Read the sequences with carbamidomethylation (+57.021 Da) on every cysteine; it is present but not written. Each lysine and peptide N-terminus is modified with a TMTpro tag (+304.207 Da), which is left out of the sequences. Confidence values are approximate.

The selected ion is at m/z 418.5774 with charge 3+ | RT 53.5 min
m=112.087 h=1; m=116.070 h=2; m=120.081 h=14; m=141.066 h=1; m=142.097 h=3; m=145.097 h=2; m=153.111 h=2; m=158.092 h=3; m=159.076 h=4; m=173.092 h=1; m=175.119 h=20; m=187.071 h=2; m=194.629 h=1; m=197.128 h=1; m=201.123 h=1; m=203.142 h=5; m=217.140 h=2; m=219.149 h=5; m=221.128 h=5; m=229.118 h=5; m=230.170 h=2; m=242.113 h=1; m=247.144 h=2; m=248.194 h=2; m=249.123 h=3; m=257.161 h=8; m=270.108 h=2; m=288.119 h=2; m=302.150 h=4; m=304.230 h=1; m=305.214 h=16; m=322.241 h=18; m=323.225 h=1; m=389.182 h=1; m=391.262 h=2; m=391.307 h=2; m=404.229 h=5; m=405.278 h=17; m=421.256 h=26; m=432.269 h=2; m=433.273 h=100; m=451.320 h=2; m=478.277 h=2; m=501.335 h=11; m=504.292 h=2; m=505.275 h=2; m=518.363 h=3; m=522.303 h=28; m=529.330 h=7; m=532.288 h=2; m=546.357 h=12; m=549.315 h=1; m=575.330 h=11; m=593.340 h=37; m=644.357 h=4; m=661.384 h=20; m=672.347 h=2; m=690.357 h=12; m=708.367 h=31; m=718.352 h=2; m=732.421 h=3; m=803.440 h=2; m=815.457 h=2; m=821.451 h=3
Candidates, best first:
1. QIDATFVR [0.99]
Monoisotopic mass: 1252.7100 Da; Error: +0.3 ppm; Bonds covered: 6 of 7; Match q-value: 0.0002
Annotated peaks: 175.12 [y1], 421.26 [y3], 522.30 [y4], 593.34 [y5], 708.37 [y6], 821.45 [y7], 433.27 [b1], 546.36 [b2], 661.38 [b3], 732.42 [b4], 158.09 [y1-NH3], 257.16 [y2-NH3], 404.23 [y3-NH3], 504.29 [y4-H2O], 505.28 [y4-NH3], 575.33 [y5-H2O], 690.36 [y6-H2O], 803.44 [y7-H2O], 529.33 [b2-NH3], 644.36 [b3-NH3], 815.46 [b5-H2O], 405.28 [a1], 518.36 [a2], 145.10 [int(AT-CO)], 159.08 [int(DA-CO)], 173.09 [int(AT)], 187.07 [int(DA)], 201.12 [int(ID-CO)], 219.15 [int(FV-CO)], 221.13 [int(TF-CO)], 229.12 [int(ID)], 247.14 [int(FV)], 249.12 [int(TF)], 270.11 [int(DAT-H2O)], 288.12 [int(DAT)], 112.09 [R-NH3 immonium], 120.08 [F immonium], 305.21 [cleaved tag]

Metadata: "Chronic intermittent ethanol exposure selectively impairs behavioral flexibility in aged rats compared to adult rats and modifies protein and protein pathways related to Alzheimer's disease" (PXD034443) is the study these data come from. Organism: Rattus norvegicus. Cleavage enzyme: trypsin. Measured on Q Exactive HF.